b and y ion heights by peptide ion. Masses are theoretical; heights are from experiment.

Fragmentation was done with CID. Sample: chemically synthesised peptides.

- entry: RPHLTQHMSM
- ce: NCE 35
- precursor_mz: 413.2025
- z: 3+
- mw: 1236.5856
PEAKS
150.058|11.94 (y1)
196.114|1.49 (b3(2+))
237.090|22.39 (y2)
253.099|7.46 (y4(2+))
254.161|100.00 (b2)
303.180|4.48 (b5(2+))
367.652|2.99 (y6(2+))
368.131|10.45 (y3)
391.220|43.29 (b3)
424.194|4.48 (y7(2+))
435.738|37.32 (b7(2+))
492.723|94.02 (y8(2+))
501.259|16.42 (b8(2+))
504.304|2.99 (b4)
505.190|4.48 (y4)
541.250|2.99 (y9(2+))
544.775|19.41 (b9(2+))
633.248|2.99 (y5)
733.410|2.99 (b6)
734.296|8.96 (y6)
847.380|1.49 (y7)

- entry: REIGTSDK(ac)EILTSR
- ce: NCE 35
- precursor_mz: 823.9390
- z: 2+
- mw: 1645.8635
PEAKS
286.151|2.00 (b2)
363.199|2.00 (y3)
399.235|2.00 (b3)
456.257|2.00 (b4)
476.283|4.00 (y4)
529.759|2.00 (b9(2+))
545.791|1.00 (y9(2+))
557.304|3.00 (b5)
586.301|1.00 (b10(2+))
589.367|25.00 (y5)
644.336|3.00 (b6)
693.367|2.00 (b12(2+))
718.409|3.00 (y6)
759.363|97.02 (b7)
888.515|100.00 (y7)
929.469|5.00 (b8)
1003.542|5.00 (y8)
1058.511|31.01 (b9)
1090.574|4.00 (y9)
1171.595|14.00 (b10)
1191.622|3.00 (y10)
1248.643|7.00 (y11)
1284.679|13.00 (b11)
1361.727|10.00 (y12)
1385.727|3.00 (b12)
1472.759|8.00 (b13)
1490.770|12.00 (y13)

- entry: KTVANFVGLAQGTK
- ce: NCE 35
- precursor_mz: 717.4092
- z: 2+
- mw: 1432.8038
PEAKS
230.150|3.00 (b2)
248.160|3.00 (y2)
305.182|11.00 (y3)
329.218|5.00 (b3)
337.695|1.00 (y7(2+))
380.721|2.00 (b7(2+))
387.229|4.00 (y8(2+))
400.255|8.00 (b4)
409.232|2.00 (b8(2+))
433.241|13.00 (y4)
465.774|3.00 (b9(2+))
501.293|4.00 (b10(2+))
504.278|31.01 (y5)
514.298|8.00 (b5)
517.785|5.00 (y10(2+))
553.304|4.00 (y11(2+))
565.322|3.00 (b11(2+))
593.833|7.00 (b12(2+))
602.838|7.00 (y12(2+))
617.362|24.00 (y6)
644.356|23.00 (b13(2+))
653.362|24.00 (y13(2+))
661.367|18.01 (b6)
674.383|100.00 (y7)
760.435|29.00 (b7)
773.452|71.00 (y8)
817.457|7.00 (b8)
920.520|46.00 (y9)
930.541|18.01 (b9)
1001.578|16.00 (b10)
1034.563|52.00 (y10)
1105.600|54.00 (y11)
1129.636|16.00 (b11)
1186.658|6.00 (b12)
1204.668|39.99 (y12)
1287.706|18.99 (b13)
1305.716|43.99 (y13)

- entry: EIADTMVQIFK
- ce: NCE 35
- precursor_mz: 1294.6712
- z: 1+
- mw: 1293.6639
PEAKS
407.265|6.00 (y3)
429.198|3.00 (b4)
530.246|7.00 (b5)
535.324|45.00 (y4)
634.392|27.00 (y5)
661.286|18.01 (b6)
760.355|30.00 (b7)
765.433|11.00 (y6)
866.480|100.00 (y7)
888.413|50.98 (b8)
981.507|20.00 (y8)
1001.497|47.00 (b9)
1052.544|30.00 (y9)
1148.566|27.00 (b10)
1165.629|24.00 (y10)

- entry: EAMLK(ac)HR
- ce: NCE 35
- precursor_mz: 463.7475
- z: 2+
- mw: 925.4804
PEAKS
175.119|18.99 (y1)
201.087|18.99 (b2)
298.187|15.00 (y4(2+))
308.162|1.00 (b5(2+))
312.178|64.01 (y2)
332.127|20.00 (b3)
363.708|100.00 (y5(2+))
376.692|4.00 (b6(2+))
399.226|58.01 (y6(2+))
445.212|26.00 (b4)
482.283|89.99 (y3)
595.367|60.01 (y4)
615.317|9.00 (b5)
726.408|27.00 (y5)
752.376|15.00 (b6)
797.445|11.00 (y6)

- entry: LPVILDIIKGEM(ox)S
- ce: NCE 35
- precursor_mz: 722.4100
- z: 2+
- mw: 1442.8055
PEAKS
211.144|3.00 (b2)
253.085|16.00 (y2)
310.213|54.98 (b3)
340.668|2.00 (y6(2+))
397.210|3.00 (y7(2+))
423.297|50.00 (b4)
439.149|24.00 (y4)
503.339|6.00 (b9(2+))
511.265|6.00 (y9(2+))
531.850|5.00 (b10(2+))
536.381|37.99 (b5)
567.244|64.01 (y5)
567.807|20.00 (y10(2+))
596.371|4.00 (b11(2+))
617.342|6.00 (y11(2+))
651.408|50.98 (b6)
665.868|41.99 (y12(2+))
669.889|75.00 (b12(2+))
680.328|68.99 (y6)
764.492|62.01 (b7)
793.412|41.99 (y7)
877.576|66.02 (b8)
908.439|100.00 (y8)
1005.671|39.99 (b9)
1021.523|96.00 (y9)
1062.692|7.00 (b10)
1134.608|48.00 (y10)
1191.735|36.01 (b11)
1233.676|17.00 (y11)

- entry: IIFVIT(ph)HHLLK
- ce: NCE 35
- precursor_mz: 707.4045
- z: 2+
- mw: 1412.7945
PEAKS
227.175|9.00 (b2)
260.197|8.00 (y2)
373.281|8.00 (y3)
374.244|18.01 (b3)
414.710|1.00 (y6(2+))
471.252|7.00 (y7(2+))
473.312|15.00 (b4)
510.340|16.00 (y4)
520.786|17.00 (y8(2+))
521.268|14.00 (b8(2+))
577.810|32.01 (b9(2+))
586.396|8.00 (b5)
594.320|100.00 (y9(2+))
634.352|47.00 (b10(2+))
647.399|23.00 (y5)
650.862|8.00 (y10(2+))
828.413|13.00 (y6)
904.469|3.00 (b7)
941.497|17.00 (y7)
1040.565|9.00 (y8)
1041.528|18.01 (b8)
1154.612|14.00 (b9)
1187.634|15.00 (y9)
1267.696|7.00 (b10)

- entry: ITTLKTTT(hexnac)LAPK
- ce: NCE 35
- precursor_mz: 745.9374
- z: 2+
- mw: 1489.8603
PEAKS
215.139|1.00 (b2)
244.166|42.99 (y2)
315.203|17.00 (y3)
316.187|7.00 (b3)
417.234|2.00 (y6(2+))
428.287|7.00 (y4)
429.271|18.99 (b4)
531.806|4.00 (y8(2+))
532.298|2.00 (b8(2+))
557.366|15.00 (b5)
588.348|39.99 (y9(2+))
624.358|3.00 (b10(2+))
638.872|36.01 (y10(2+))
658.413|22.00 (b6)
672.885|2.00 (b11(2+))
689.395|23.00 (y11(2+))
732.414|26.00 (y5)
759.461|7.00 (b7)
833.461|25.00 (y6)
934.509|100.00 (y7)
1062.604|49.00 (y8)
1063.588|28.00 (b8)
1175.688|13.00 (y9)
1176.672|8.00 (b9)
1247.709|13.00 (b10)
1276.736|6.00 (y10)

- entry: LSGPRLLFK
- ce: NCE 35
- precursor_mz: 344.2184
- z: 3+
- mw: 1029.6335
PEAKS
201.123|8.00 (b2)
387.255|2.00 (y6(2+))
415.766|73.00 (y7(2+))
459.282|100.00 (y8(2+))

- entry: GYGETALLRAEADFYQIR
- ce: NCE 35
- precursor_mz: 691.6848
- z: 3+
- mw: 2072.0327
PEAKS
221.092|4.00 (b2)
278.114|2.00 (b3)
288.203|3.00 (y2)
407.156|5.00 (b4)
416.262|7.00 (y3)
456.732|2.00 (y7(2+))
481.259|5.00 (b9(2+))
508.204|5.00 (b5)
516.777|4.00 (b10(2+))
521.254|2.00 (y8(2+))
556.772|3.00 (y9(2+))
579.241|21.00 (b6)
581.299|20.00 (b11(2+))
616.817|14.00 (b12(2+))
634.823|26.00 (y10(2+))
674.331|34.01 (b13(2+))
726.393|13.00 (y5)
747.907|41.99 (y12(2+))
783.425|31.01 (y13(2+))
805.409|8.00 (b8)
829.396|5.00 (b15(2+))
833.949|54.00 (y14(2+))
841.420|15.00 (y6)
893.426|5.00 (b16(2+))
898.471|11.00 (y15(2+))
912.457|20.00 (y7)
926.981|100.00 (y16(2+))
949.968|2.00 (b17(2+))
961.510|2.00 (b9)
1032.547|2.00 (b10)
1041.500|3.00 (y8)
1112.537|5.00 (y9)

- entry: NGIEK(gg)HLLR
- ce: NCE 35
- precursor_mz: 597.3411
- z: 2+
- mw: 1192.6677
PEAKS
172.072|2.00 (b2)
175.119|9.00 (y1)
285.156|32.01 (b3)
288.203|23.00 (y2)
390.746|10.00 (y5(2+))
397.201|2.00 (b6(2+))
401.287|25.00 (y3)
414.198|6.00 (b4)
453.743|1.00 (b7(2+))
455.267|14.00 (y6(2+))
510.285|1.00 (b8(2+))
511.809|30.00 (y7(2+))
538.346|52.98 (y4)
540.320|100.00 (y8(2+))
656.336|10.00 (b5)
780.484|46.00 (y5)
793.395|13.00 (b6)
906.479|16.00 (b7)
909.526|75.98 (y6)
1019.563|18.01 (b8)
1022.611|3.00 (y7)

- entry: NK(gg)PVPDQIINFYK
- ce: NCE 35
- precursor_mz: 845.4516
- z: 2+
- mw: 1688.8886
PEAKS
310.176|2.00 (y2)
357.188|43.99 (b2)
454.241|1.00 (b3)
457.245|2.00 (y3)
553.309|15.00 (b4)
569.301|2.00 (y9(2+))
571.287|5.00 (y4)
667.361|2.00 (y11(2+))
684.372|3.00 (y5)
690.867|1.00 (b11(2+))
765.389|2.00 (b6)
772.399|2.00 (b12(2+))
788.430|12.00 (y12(2+))
797.456|2.00 (y6)
893.448|1.00 (b7)
925.514|4.00 (y7)
1006.532|2.00 (b8)
1119.616|3.00 (b9)
1137.594|38.99 (y9)
1233.659|2.00 (b10)
1236.662|2.00 (y10)
1333.715|100.00 (y11)
1380.727|2.00 (b11)

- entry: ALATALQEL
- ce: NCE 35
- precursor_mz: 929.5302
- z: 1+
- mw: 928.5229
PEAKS
357.213|2.00 (b4)
389.203|4.00 (y3)
428.250|7.00 (b5)
502.287|7.00 (y4)
541.334|25.00 (b6)
573.324|4.00 (y5)
669.393|34.01 (b7)
674.372|12.00 (y6)
745.409|10.00 (y7)
798.436|100.00 (b8)

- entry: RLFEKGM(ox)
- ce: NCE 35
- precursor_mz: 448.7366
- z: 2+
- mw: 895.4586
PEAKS
166.053|5.00 (y1)
223.075|8.00 (y2)
270.192|1.00 (b2)
351.170|4.00 (y3)
366.214|5.00 (b6(2+))
417.261|100.00 (b3)
546.303|10.00 (b4)
627.281|1.00 (y5)
674.398|20.00 (b5)
731.420|7.00 (b6)
740.365|2.00 (y6)